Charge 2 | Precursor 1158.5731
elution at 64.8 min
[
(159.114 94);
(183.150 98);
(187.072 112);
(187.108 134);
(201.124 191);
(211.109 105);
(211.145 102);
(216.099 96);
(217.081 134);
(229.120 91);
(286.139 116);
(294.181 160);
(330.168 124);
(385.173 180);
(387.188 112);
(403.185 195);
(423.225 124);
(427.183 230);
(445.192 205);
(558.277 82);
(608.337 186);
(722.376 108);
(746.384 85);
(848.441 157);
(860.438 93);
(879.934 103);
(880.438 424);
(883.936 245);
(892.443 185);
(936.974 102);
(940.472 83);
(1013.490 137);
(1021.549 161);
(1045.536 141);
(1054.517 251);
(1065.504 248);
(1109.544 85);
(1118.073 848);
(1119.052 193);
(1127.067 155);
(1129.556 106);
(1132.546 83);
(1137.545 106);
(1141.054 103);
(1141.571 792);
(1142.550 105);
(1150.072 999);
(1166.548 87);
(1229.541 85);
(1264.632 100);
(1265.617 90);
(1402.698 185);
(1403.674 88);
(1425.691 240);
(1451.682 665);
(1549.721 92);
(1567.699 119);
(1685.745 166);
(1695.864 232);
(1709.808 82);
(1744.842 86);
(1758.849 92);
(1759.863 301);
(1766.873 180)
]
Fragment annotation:
y2 294.181
y3 423.225
y5 608.337
y6 722.376
y8 1021.549
y10 1264.632
y14 1758.849
y14++ 879.934
b2 229.120
b4 445.192
b5 558.277
b2-H2O 211.109
b4-H2O 427.183
a2 201.124
p-NH3++ 1150.072
SEL internal 330.168
Best hit: [Acetyl]-SVSELPIM[Oxidation]HQDWLNGKEFK, 0.40

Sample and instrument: Sample species: Mus musculus. The enzyme used for digestion was trypsin. Instrument = Q Exactive HF; fragmentation = HCD.